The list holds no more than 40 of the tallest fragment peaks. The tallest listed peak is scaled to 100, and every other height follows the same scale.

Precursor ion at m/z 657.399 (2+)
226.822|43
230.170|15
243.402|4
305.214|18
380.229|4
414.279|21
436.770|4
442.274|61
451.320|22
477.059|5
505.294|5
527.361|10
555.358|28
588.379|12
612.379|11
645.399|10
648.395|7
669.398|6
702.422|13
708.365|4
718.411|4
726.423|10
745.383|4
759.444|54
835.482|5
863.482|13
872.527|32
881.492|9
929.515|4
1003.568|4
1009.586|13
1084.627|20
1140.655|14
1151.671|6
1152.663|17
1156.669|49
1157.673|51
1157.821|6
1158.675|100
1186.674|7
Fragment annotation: 451.320: y1, 588.379: y2, 645.399: y3, 702.422: y4, 759.444: y5, 380.229: y5²⁺, 872.527: y6, 436.770: y6²⁺, 442.274: b1, 555.358: b2, 612.379: b3, 669.398: b4, 726.423: b5, 863.482: b6, 414.279: a1, 527.361: a2, 835.482: a6, 648.395: precursor-H2O²⁺, 305.214: whole tag
Suggested sequence: (+304.21)-HIGGGHK(+304.21)
Chance of being right: 99%
Intensity explained: 47% | Measured neutral mass: 1312.783 Da | Residues the ladder does not order: none

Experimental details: Proteins were cut into peptides with trypsin. Measured on Orbitrap Fusion Lumos.